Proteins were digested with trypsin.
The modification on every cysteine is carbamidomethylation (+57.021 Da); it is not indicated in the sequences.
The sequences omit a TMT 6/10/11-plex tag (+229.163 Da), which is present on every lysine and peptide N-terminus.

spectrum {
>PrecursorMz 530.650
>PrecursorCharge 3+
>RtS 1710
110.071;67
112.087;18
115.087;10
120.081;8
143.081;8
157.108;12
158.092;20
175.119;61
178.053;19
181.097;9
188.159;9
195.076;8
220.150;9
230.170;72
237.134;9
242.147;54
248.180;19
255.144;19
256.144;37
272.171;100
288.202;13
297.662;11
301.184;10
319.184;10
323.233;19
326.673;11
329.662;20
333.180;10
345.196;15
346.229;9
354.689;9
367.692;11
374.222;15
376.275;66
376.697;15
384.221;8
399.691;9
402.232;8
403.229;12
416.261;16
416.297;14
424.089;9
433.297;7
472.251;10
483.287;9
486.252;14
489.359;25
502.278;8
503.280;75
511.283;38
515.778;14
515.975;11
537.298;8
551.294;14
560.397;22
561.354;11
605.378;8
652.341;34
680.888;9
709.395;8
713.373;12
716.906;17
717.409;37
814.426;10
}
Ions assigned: 376.275 (y1); 489.359 (y2); 560.397 (y3); 301.184 (b3 2+); 515.778 (b7 2+); 551.294 (b8 2+); 713.373 (b4-NH3); 814.426 (b5-NH3); 112.087 (immonium R-NH3); 230.170 (whole tag)
Likeliest peptide: NTRETAQAIK
Conf.: probable
Alternatives: none in contention
PTMs: only the fixed ones | Calculated mass: 1588.9302 Da | Matched intensity: 20% | Backbone bonds with an ion: 4 of 9 | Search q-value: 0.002 | Measured neutral mass: 1588.928 Da